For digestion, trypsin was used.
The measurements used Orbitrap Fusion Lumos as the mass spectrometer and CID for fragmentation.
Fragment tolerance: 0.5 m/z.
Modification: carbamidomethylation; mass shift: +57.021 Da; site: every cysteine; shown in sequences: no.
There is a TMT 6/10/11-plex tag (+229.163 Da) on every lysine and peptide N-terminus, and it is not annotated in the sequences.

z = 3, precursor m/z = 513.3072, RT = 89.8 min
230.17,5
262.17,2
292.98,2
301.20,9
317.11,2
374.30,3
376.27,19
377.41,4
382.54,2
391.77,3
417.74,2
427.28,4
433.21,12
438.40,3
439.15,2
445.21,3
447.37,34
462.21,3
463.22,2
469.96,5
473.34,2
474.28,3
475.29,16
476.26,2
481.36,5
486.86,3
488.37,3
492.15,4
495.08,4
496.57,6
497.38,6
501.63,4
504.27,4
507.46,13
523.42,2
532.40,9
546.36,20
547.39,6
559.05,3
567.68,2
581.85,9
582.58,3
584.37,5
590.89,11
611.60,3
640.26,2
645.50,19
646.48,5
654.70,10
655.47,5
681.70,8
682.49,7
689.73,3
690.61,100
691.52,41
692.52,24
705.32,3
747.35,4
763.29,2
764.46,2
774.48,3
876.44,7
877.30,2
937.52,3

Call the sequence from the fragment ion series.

Given a precursor m/z of 513.3072 and a charge of 3+, the neutral mass equals 1536.900 Da.

Start at 19.018 (water plus a proton) and follow the y series from the C-terminus:
y1 376.27: +357.25 = K(+229.16)
y2 475.29: +99.02 = V
y3 546.36: +71.07 = A
y4 645.50: +99.14 = V
y5 774.48: +128.98 = E
y6 937.52: +163.04 = Y
Taking the last y ion from MH+ leaves 600.39 = an unread stretch

The b ladder begins at 1.007 (a proton) and is read from the N-terminus:
b1 317.11: +316.10 = S with the terminal +229.16
b2 445.21: +128.10 = Q
b4 764.46: +319.25 = a gap that fits R + Y (order open)

Across the two ladders, b 445.21 to the complement of y 937.52: 156.18 = R

The peptide SQRYEVAVK is the match, with a theoretical mass of 1536.903 Da.

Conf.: 99%
Interpreted peaks:
| m/z | ion |
|---|---|
| 447.37 | b5^2+ |
| 546.36 | y3 |
| 645.50 | y4 |
| 376.27 | y1 |
| 475.29 | y2 |
| 507.46 | precursor-H2O^3+ |
| 301.20 | b3^2+ |
| 581.85 | b8^2+ |
| 532.40 | b7^2+ |
| 584.37 | b3-NH3 |
| 646.48 | y4 isotope |
| 377.41 | y1 isotope |
| 427.28 | b2-H2O |
| 774.48 | y5 |
| 937.52 | y6 |
| 445.21 | b2 |
| 764.46 | b4 |
| 317.11 | b1 |
| 476.26 | y2 isotope |